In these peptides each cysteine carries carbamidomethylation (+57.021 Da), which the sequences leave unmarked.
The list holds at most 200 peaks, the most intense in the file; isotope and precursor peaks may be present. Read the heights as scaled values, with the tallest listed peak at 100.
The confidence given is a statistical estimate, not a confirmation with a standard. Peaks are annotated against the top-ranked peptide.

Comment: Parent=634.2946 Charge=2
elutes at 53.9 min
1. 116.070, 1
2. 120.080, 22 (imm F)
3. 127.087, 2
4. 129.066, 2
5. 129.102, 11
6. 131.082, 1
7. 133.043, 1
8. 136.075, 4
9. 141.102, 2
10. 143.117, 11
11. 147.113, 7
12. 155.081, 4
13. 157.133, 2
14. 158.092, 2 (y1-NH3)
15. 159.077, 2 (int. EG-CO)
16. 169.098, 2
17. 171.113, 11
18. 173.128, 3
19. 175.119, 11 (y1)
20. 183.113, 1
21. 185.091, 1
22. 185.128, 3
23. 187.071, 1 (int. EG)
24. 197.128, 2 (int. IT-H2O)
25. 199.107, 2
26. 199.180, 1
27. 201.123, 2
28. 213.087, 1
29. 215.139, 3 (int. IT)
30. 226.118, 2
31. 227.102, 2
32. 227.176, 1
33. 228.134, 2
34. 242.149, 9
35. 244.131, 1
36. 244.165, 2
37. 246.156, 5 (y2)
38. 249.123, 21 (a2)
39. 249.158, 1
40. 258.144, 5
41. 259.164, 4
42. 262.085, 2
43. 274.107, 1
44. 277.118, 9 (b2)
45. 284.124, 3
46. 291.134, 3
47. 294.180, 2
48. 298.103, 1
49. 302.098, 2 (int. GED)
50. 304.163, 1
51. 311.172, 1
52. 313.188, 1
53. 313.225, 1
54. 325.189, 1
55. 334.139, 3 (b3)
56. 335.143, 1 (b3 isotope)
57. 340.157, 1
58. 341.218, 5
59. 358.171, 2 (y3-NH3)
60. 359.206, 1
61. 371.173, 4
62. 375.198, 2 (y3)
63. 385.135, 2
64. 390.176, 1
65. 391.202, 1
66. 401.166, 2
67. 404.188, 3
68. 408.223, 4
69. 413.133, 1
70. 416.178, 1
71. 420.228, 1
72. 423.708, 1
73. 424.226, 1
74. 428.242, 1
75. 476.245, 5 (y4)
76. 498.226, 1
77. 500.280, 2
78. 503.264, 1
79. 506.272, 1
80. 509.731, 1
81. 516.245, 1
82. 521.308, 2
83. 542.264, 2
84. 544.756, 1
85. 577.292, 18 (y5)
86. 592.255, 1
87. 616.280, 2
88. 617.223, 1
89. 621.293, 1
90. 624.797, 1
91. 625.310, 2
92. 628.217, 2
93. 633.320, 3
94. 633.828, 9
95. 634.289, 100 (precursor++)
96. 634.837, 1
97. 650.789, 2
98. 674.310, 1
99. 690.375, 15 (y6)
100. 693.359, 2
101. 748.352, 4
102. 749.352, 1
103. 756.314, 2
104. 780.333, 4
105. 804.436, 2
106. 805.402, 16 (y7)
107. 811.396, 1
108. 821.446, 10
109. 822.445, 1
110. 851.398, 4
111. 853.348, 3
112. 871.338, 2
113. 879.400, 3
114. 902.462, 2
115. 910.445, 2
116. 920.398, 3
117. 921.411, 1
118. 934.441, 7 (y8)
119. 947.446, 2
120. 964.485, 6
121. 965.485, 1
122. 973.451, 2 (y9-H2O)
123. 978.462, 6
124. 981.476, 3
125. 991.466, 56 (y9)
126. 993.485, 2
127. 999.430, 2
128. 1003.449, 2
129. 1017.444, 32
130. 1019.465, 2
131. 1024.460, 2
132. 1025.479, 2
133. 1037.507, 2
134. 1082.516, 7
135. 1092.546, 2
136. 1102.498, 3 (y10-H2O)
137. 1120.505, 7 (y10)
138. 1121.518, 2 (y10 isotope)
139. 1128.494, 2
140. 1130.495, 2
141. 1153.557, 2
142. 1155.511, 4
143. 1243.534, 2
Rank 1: FEGEDITTEAR
Certainty: 99%
Next best: n/a
Modifications: none; Elemental formula: C53H82N14O22; Monoisotopic mass: 1266.5728 Da; Precursor mass error: +1.4 ppm; Bonds covered: 10 of 10; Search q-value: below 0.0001; Precursor neutral mass: 1266.575 Da; Order not fixed by the main ion series: none
Apparently also in the isolation window: AVAVAGMGPEPGDDQDKDK [z=3] - y1 147.11, b2 171.11, b3 242.15, b4 341.22, y5 633.32, y8 920.40, y9 1017.44, b12 1037.51, y11 1243.53

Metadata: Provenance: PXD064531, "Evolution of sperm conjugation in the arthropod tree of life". Conditions of this sample: organism: Cuerna striata; material: spermatostyles (pooled from several males); extract: SDS-PAGE gel slice, in-gel tryptic digest; fraction: gel slice 4. The proteins underwent trypsin digestion. The data come from Orbitrap Fusion Lumos.